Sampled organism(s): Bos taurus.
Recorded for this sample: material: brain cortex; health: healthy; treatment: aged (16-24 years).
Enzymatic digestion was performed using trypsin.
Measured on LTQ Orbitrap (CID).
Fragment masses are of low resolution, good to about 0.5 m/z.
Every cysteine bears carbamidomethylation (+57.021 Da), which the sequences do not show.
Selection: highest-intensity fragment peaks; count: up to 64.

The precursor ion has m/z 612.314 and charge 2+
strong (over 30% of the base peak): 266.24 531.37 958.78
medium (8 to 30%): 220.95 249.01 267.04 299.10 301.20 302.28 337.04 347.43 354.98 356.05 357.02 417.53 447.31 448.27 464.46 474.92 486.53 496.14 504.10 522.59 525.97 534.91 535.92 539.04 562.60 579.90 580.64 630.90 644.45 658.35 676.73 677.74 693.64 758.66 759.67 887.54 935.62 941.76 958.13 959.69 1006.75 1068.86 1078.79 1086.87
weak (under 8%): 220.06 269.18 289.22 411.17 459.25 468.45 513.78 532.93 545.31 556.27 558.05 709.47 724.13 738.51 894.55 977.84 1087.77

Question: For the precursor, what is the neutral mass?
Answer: 1222.613 Da, which is the difference m/z − 1.00728 multiplied by 2.

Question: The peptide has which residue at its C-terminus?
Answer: Lysine, K.

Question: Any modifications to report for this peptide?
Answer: No.

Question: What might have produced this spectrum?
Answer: HQAENINQAAK
Assignment confidence: 0.99
Could also be: none

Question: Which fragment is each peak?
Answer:
266.24: b2
289.22: y3
417.53: y4
468.45: b8^2
531.37: y5
562.60: b5-H2O
580.64: b5
644.45: y6
693.64: b6
758.66: y7
759.67: y7 M+1
887.54: y8
935.62: b8
941.76: y9-NH3
958.78: y9
959.69: y9 M+1
1006.75: b9
1068.86: y10-H2O
1086.87: y10
1087.77: y10 M+1

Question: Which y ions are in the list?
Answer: y3, y4, y5, y6, y7, y8, y9 and y10.

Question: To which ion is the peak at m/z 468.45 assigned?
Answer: Identity of m/z 468.45: b8^2 - the first 8 residues (HQAENINQ), charge 2+.